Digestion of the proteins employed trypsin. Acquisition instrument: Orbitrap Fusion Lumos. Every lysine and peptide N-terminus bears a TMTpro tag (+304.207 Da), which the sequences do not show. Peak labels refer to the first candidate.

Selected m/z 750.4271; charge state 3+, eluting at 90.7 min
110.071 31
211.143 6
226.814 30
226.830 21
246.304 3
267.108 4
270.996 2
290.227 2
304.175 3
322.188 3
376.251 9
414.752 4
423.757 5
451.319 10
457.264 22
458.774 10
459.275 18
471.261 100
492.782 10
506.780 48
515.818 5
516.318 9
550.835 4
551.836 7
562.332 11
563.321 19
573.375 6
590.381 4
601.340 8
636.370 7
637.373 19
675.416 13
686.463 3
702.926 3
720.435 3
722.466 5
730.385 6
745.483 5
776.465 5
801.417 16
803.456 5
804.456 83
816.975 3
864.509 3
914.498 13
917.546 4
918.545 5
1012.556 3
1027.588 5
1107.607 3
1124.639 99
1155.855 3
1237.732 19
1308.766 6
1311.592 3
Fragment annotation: 601.340 [y5], 730.385 [y6 +E], 801.417 [y7 +A], 914.498 [y8 +I], 1027.588 [y9 +L], 1124.639 [y10 +P], 1237.732 [y11 +L], 1308.766 [y12 +A], 376.251 [b1 +A], 562.332 [b2 +W], 675.416 [b3 +L], 804.456 [b4 +E], 471.261 [b5²⁺ +H], 1012.556 [b6 +A], 506.780 [b6²⁺], 563.321 [b7²⁺ +L], 776.465 [a4], 211.143 [internal LP], 267.108 [internal EH], 322.188 [internal HAL], 110.071 [immonium H]
Rank 1: AWLEHALPLIAEQLQGR
Conf.: high, 99%
PTMs: only the fixed ones; Molecular formula: C97[13C]7H166N26[15N]2O27; Theoretical neutral mass: 2248.2653 Da; Mass error: -2.6 ppm; Bond coverage: 12 of 16; Measured neutral mass: 2248.259 Da; Residues whose order the peaks leave open: Q13-R17